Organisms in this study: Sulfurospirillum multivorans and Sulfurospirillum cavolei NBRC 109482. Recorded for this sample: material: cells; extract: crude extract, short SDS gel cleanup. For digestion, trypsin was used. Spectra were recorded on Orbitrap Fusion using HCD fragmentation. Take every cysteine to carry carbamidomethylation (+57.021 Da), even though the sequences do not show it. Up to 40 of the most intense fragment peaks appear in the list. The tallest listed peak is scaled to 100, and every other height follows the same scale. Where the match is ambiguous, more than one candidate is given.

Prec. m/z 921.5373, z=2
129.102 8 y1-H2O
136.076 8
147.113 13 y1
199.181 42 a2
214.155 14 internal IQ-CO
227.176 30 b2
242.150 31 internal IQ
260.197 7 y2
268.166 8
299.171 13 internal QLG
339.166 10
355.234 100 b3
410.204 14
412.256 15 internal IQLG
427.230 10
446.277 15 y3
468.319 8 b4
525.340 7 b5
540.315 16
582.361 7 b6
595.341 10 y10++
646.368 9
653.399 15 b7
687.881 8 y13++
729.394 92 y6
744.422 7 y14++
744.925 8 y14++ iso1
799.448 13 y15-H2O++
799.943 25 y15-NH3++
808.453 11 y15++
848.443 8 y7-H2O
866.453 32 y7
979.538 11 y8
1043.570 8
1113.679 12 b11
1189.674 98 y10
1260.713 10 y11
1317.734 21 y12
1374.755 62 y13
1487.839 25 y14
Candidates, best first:
1. IIQLGGAPLLHPADWLK (prob. 0.99)
Chemical formula: C88H140N22O21; Monoisotopic mass: 1841.0563 Da; Precursor error: +2.0 ppm; Bond coverage: 12 of 16; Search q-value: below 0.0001; Organism: Sulfurospirillum multivorans; Measured neutral mass: 1841.060 Da